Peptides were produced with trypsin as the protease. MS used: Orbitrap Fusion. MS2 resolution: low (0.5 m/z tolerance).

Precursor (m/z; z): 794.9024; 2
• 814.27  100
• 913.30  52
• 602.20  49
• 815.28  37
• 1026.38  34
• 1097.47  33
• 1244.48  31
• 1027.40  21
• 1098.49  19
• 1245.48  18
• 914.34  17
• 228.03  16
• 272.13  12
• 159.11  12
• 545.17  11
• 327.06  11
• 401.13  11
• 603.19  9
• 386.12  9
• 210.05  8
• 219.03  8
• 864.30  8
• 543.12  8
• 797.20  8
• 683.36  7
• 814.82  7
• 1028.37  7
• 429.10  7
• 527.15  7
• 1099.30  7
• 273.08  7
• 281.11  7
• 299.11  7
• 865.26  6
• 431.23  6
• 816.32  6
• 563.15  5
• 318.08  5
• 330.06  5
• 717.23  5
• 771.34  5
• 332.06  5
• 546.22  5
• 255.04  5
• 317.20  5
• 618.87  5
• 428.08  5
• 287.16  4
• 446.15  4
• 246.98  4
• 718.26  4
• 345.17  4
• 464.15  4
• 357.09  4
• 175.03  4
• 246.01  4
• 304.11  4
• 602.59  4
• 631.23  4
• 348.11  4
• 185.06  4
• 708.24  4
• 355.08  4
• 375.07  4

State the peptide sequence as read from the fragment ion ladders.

In neutral form, the 2+ precursor at m/z 794.9024 has a mass of 1587.790 Da.

Series: y; read from: C-terminus; start: water plus a proton (19.018):
y1 175.03: +156.01 = R
y2 272.13: +97.10 = P
y3 386.12: +113.99 = N
y5 602.20: +216.08 = a gap that could be D + T, or E + S
y6 717.23: +115.03 = D
y7 814.27: +97.04 = P
y8 913.30: +99.03 = V
y9 1026.38: +113.08 = L/I
y10 1097.47: +71.09 = A
y11 1244.48: +147.01 = F
Subtract the last y ion from the whole peptide (MH+): 344.32 = a gap that this step does not resolve

From a start of one proton (1.007), the b ions read from the N-terminal end:
b 246.01: +245.00 = a gap that could be M + N
b 345.17: +99.16 = V
b 563.15: +217.98 = a gap that could be A + F, or A + M(+15.99), or M + S

Result: {245.00}VFALVPD{216.08}NPR, incomplete where a mass is shown. Each L may be isoleucine.

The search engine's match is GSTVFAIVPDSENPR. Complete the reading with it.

GST accounts for the 245.00 gap (calc. 245.101).
SE accounts for the 216.08 gap (calc. 216.075).
Calculated mass 1587.789 Da; observed 1587.790 Da.

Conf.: 99%
Identified fragments: y1+ at 175.03, b3-H2O+ at 228.03, b3+ at 246.01, y2-NH3+ at 255.04, y2+ at 272.13, a4+ at 317.20, b4-H2O+ at 327.06, b4+ at 345.17, y3+ at 386.12, a5+ at 464.15, b6-H2O+ at 545.17, b6+ at 563.15, y5+ at 602.20, y6+ at 717.23, y7-NH3+ at 797.20, y7+ at 814.27, y8+ at 913.30, y8+ 13C at 914.34, y9+ at 1026.38, y9+ 13C at 1027.40, y10+ at 1097.47, y10+ 13C at 1098.49, y11+ at 1244.48, y11+ 13C at 1245.48